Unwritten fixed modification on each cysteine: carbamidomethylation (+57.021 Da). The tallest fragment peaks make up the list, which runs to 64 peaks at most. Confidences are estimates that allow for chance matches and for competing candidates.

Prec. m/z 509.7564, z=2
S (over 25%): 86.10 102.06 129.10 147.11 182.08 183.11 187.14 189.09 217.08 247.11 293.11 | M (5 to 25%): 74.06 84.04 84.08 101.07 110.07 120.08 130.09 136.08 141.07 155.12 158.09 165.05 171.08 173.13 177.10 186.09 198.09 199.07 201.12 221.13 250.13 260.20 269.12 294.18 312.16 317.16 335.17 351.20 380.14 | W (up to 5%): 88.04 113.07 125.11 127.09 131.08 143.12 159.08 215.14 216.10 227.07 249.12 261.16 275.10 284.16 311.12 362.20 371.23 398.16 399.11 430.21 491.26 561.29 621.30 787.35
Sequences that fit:
1. TLQDGDEIK (confidence 0.99)
Elemental formula: C42H71N11O18; Bonds covered: 4 of 8; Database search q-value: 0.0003; Measured neutral mass: 1017.498 Da
Annotation: 74.06 = a1+; 84.04 = immonium E-H2O; 84.08 = immonium K-NH3; 86.10 = immonium L/I; 88.04 = immonium D; 101.07 = immonium Q; 102.06 = immonium E; 129.10 = y1-H2O+; 130.09 = y1-NH3+; 147.11 = y1+; 187.14 = a2+; 215.14 = b2+; 260.20 = y2+; 371.23 = y3-H2O+; 561.29 = y5+; 787.35 = y7-NH3+

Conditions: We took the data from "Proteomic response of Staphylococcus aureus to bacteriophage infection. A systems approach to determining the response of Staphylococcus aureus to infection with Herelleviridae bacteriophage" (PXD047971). The specimen is from Staphylococcus aureus. Cells were lysed with lysostaphin and deoxycholate, reduced with TCEP, alkylated with chloroacetamide, precipitated with chloroform-methanol, digested with trypsin and desalted on C18. Analysis was by nanoLC reversed-phase C18 on a Q Exactive HF-X with nano-ESI. Conditions of this sample: strain: SA191REV (sequence type 239); material: cells; medium: LB. Proteolysis: trypsin.